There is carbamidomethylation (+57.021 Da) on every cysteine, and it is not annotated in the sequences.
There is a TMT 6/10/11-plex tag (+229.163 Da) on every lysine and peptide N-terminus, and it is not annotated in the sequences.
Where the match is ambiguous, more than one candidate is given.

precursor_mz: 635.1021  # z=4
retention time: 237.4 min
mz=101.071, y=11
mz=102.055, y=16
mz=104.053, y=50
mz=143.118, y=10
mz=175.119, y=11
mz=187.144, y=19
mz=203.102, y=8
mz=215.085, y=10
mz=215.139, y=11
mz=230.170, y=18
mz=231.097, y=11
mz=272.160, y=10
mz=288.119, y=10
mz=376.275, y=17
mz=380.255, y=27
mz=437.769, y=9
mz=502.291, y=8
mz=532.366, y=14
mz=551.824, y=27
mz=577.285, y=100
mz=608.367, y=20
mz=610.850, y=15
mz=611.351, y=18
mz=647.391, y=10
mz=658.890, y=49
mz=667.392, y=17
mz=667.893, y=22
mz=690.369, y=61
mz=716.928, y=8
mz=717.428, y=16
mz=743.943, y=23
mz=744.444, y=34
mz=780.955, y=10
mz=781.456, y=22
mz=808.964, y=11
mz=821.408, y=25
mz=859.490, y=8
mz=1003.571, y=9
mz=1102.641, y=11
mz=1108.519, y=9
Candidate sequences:
1. MTDIMTEGITIVEDINKR	99%
Mods: only the fixed ones
Backbone bonds with an ion: 12 of 17
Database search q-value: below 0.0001
From protein: Syntaxin-binding protein 1 (Stxbp1, O08599)
Residues: 47-64
Neutral mass: 2536.379 Da
Order not shown by the fragments: M1-D3, T6-E7, I15-K17
Assigned peaks:
* 175.119 = y1
* 380.255 = y4^2+
* 437.769 = y5^2+
* 1003.571 = y6
* 502.291 = y6^2+
* 1102.641 = y7
* 551.824 = y7^2+
* 608.367 = y8^2+
* 658.890 = y9^2+
* 743.943 = y11^2+
* 577.285 = b3
* 690.369 = b4
* 821.408 = b5
* 1108.519 = b8
* 187.144 = IT-CO internal
* 203.102 = TE-CO internal
* 215.139 = IT internal
* 231.097 = TE internal
* 272.160 = GIT internal
* 288.119 = TEG internal
* 102.055 = imm E
* 104.053 = imm M
* 230.170 = tag ion
* 744.444 = y11^2+ 13C

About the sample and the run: Taxonomy: Mus musculus. The sample: method: TMT labelled, phosphopeptide enrichment, LC-MS/MS. Proteins were proteolysed with trypsin. Which fragmentation method? HCD.